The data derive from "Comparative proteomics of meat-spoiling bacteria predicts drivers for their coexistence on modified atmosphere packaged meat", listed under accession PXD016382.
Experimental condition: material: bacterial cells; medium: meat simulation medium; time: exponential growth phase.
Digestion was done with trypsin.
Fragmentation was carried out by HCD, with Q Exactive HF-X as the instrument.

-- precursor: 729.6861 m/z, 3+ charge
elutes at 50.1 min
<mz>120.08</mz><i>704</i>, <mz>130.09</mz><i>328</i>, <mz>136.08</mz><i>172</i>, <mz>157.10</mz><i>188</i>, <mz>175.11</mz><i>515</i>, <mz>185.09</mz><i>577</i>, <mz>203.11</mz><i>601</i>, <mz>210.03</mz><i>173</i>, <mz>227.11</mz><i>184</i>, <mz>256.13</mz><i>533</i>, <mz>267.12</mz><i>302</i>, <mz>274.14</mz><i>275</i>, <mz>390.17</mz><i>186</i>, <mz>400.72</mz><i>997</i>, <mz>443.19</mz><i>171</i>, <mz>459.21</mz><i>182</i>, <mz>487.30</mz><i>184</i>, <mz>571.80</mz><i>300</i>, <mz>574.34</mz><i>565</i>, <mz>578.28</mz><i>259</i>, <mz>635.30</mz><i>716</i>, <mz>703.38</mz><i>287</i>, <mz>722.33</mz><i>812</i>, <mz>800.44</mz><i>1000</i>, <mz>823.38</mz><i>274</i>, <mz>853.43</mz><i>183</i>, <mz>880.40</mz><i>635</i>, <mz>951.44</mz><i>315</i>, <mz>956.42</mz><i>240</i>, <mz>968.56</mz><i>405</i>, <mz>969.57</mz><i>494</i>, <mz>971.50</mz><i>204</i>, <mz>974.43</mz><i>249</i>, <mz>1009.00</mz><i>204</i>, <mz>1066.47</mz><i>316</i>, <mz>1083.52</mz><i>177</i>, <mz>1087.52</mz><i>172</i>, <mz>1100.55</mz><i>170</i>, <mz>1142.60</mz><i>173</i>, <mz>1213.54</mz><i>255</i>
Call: EGFWHVM[+15.9949]AIEGNPESAQLR (confidence 90%)
Chemical formula: C96H143N27O30S; Explained intensity: 35%; Order not fixed by the main ion series: E1-A8, G11-N12, A16-R19
Marked peaks:
- immonium F, 120.08
- y(7)++, 400.72
- b(7)-H2O++, 443.19
- y(4), 487.30
- y(5), 574.34
- y(6), 703.38
- y(7), 800.44
- b(8)-H2O, 956.42
- y(9), 971.50
- b(8), 974.43
- y(10)-NH3, 1083.52
- b(9), 1087.52
- y(10), 1100.55